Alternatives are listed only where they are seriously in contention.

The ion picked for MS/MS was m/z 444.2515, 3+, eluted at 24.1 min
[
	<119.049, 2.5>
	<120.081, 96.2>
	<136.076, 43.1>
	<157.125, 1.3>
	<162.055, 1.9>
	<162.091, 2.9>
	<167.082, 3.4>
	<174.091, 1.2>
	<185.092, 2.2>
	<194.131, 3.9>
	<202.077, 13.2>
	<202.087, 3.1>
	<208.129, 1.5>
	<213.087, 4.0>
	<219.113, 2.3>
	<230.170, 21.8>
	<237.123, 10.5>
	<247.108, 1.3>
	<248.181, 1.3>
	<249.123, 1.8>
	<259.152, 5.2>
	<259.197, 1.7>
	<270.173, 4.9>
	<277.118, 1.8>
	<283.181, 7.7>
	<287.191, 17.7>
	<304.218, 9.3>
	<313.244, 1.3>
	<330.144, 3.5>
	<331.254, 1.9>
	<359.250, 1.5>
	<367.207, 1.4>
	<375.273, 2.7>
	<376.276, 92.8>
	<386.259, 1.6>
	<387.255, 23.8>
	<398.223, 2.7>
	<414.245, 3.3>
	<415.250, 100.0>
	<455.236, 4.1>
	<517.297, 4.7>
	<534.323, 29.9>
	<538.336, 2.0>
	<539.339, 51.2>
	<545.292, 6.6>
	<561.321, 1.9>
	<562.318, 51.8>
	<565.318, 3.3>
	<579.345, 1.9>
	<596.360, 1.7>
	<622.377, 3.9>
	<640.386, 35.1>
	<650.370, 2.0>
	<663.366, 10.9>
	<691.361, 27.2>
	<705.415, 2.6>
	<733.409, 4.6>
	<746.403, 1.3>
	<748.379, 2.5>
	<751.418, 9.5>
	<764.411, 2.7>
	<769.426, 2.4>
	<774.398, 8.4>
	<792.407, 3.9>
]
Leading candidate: [TMT6plex]-GQFETYK[TMT6plex] (confidence 0.99)
Modified residues: a TMT 6/10/11-plex tag on the N-terminus and a TMT 6/10/11-plex tag on K7; Formula: C56[13C]8H97N11[15N]2O17; Calculated mass: 1329.7334 Da; Share of listed intensity explained: 84%; Cleavages seen: 6 of 6; Residues whose order the peaks leave open: none
Interpreted peaks: {"120.08": "Imm-F", "136.08": "Imm-Y", "230.17": "intact tag", "249.12": "internal FE-CO", "259.20": "a1+", "270.17": "y2++", "277.12": "internal FE", "287.19": "b1+", "359.25": "y1-NH3+", "376.28": "y1+", "387.26": "a2+", "398.22": "b2-NH3+", "415.25": "b2+", "534.32": "a3+", "539.34": "y2+", "545.29": "b3-NH3+", "562.32": "b3+", "622.38": "y3-H2O+", "640.39": "y3+", "663.37": "a4+", "691.36": "b4+", "751.42": "y4-H2O+", "764.41": "a5+", "769.43": "y4+", "774.40": "b5-H2O+", "792.41": "b5+"}

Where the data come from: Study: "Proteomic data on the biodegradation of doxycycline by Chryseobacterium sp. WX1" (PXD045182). The sample was prepared from Chryseobacterium sp. P567. The sample: strain: WX1; material: cells; time: 24 h; medium: doxycycline degradation medium. Peptides were generated by digestion with trypsin. Mass spectrometer Orbitrap Exploris 480, fragmentation HCD.